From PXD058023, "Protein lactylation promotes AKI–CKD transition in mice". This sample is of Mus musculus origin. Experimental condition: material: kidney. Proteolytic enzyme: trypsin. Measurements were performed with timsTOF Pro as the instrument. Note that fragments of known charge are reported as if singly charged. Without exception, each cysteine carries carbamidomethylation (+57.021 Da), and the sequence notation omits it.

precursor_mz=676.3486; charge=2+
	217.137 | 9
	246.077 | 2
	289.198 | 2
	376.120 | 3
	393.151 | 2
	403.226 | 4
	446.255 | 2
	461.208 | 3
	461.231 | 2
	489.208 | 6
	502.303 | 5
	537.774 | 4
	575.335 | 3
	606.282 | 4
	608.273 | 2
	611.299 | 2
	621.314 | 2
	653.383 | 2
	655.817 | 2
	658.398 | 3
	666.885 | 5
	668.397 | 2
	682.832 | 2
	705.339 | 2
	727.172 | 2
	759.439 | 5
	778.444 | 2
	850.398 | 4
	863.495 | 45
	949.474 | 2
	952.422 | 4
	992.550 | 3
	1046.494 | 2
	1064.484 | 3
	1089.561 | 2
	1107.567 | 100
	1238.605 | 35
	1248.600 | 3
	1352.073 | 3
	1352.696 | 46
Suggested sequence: IMDEFK[hydroxyisobutyryl]VDIR [90%]
Calculated mass: 1350.6853 Da | Error: -2.0 ppm | Share of listed intensity explained: 67% | Bond coverage: 7 of 9 | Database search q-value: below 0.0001 | Protein: Vigilin (Hdlbp, Q8VDJ3) | Position in protein: 1153-1162 | Taxon: Mus musculus
Peak labels:
y3	403.23
y4	502.30
y6	863.50
y7	992.55
y8	1107.57
y9	1238.61
b4	489.21
b6	850.40
b7	949.47
b8	1064.48
y8-H2O	1089.56
y9-NH3++	611.30
b8-H2O	1046.49
a2	217.14
a4	461.21
internal MDE	376.12